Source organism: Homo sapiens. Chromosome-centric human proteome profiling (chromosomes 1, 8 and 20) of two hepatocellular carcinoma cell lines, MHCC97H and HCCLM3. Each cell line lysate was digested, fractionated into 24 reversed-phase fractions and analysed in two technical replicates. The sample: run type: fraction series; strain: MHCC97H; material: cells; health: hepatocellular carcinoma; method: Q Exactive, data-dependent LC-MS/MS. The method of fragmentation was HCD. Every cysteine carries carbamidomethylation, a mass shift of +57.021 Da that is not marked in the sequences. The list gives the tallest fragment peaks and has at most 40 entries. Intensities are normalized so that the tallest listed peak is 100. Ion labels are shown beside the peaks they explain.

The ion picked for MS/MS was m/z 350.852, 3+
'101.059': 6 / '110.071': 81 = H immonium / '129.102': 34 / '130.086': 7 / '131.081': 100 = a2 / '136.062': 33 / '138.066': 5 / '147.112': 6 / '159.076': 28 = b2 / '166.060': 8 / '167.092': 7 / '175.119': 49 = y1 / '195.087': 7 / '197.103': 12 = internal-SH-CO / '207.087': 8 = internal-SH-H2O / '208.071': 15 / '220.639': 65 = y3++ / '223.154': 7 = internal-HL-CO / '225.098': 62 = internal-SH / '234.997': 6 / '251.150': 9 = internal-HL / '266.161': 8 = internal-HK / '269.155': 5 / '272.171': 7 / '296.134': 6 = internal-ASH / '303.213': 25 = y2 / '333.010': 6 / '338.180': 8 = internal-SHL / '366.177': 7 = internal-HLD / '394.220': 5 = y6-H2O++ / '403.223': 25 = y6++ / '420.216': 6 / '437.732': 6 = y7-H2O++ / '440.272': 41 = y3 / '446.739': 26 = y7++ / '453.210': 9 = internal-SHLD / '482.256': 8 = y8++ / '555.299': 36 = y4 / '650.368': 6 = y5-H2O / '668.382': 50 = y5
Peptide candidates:
  SASHLDHKR: 99%
Molecular formula: C43H71N17O14; Monoisotopic mass: 1049.5366 Da; Matched intensity: 81%; Measured neutral mass: 1049.534 Da